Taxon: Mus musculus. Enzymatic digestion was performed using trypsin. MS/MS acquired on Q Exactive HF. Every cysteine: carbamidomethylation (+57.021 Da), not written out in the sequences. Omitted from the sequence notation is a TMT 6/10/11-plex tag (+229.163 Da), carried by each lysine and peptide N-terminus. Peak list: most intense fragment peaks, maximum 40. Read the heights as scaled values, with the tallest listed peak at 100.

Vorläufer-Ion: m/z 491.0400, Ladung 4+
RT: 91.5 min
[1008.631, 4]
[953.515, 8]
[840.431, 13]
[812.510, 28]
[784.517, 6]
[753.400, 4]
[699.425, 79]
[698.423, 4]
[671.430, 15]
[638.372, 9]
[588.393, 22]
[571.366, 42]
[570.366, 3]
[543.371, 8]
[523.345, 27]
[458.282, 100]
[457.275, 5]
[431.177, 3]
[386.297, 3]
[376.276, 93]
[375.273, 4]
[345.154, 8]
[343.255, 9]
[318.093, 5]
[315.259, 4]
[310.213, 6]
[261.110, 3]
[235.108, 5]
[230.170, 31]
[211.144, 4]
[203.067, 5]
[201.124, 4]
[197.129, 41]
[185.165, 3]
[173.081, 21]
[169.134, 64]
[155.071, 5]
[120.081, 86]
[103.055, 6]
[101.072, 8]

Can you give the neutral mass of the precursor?
From (m/z − 1.00728) × 4 we get 1960.131 Da.

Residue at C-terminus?
The residue is lysine (K).

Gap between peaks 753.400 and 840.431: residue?
Subtraction gives 87.031, which matches the residue mass of serine (S) (87.032).

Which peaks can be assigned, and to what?
376.276	y1+ +K
523.345	y2+ +F
638.372	y3+ +D
753.400	y4+ +D
840.431	y5+ +S
953.515	y6+ +I
343.255	b1+ +L
458.282	b2+ +D
571.366	b3+ +I
699.425	b4+ +Q
812.510	b5+ +L
1008.631	b7+ +PV
315.259	a1+
543.371	a3+
671.430	a4+
784.517	a5+
169.134	internal PV-CO
197.129	internal PV
201.124	internal IS
203.067	internal SD
211.144	internal LP
310.213	internal LPV
318.093	internal SDD
431.177	internal ISDD
101.072	imm(Q)
120.081	imm(F)
230.170	cleaved tag

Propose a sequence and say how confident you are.
  LDIQLPVISDDFK (almost certain, 99%)

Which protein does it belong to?
Tripartite motif-containing protein 72 (Trim72, Q1XH17), residues 261 to 273.

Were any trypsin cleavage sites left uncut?
No site was missed.

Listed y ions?
y1, y2, y3, y4, y5 and y6.

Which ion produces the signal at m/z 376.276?
That peak, m/z 376.276, is y1+: the last residue (K), charge 1+.